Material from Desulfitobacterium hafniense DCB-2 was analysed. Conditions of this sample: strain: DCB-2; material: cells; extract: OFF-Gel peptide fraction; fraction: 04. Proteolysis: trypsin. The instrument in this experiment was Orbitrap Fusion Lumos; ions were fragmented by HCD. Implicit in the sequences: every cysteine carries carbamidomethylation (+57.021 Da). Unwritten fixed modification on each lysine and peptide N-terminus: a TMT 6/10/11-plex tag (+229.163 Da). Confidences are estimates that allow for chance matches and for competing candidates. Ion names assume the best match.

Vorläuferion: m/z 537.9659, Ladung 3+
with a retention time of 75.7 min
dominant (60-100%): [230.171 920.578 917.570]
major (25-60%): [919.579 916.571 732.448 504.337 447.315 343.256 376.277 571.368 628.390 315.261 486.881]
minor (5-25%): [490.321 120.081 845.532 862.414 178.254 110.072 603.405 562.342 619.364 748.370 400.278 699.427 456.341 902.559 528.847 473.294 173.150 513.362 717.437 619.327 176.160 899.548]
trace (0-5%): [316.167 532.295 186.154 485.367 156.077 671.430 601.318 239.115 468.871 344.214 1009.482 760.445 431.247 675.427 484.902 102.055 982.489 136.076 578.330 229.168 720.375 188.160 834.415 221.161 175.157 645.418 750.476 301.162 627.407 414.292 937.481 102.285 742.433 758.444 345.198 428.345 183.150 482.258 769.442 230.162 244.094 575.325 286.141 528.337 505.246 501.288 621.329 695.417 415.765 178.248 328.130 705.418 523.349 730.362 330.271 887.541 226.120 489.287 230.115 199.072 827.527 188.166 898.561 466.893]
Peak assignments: {"376.277": "y1", "490.321": "y2", "603.405": "y3", "750.476": "y4", "344.214": "b1", "431.247": "b2", "532.295": "b3", "619.327": "b4", "748.370": "b5", "862.414": "b6", "1009.482": "b7", "473.294": "y2-NH3", "601.318": "b4-H2O", "730.362": "b5-H2O", "720.375": "a5", "834.415": "a6", "102.055": "immonium E", "120.081": "immonium F", "230.171": "intact tag"}
Assignment: NSTSENFLNK [90%]
Modifications: only the fixed ones
Chemical formula: C64[13C]8H116N16[15N]2O23
Calculated monoisotopic mass: 1610.8670 Da
Share of listed intensity explained: 24%
Organism: Desulfitobacterium hafniense
Order not shown by the fragments: none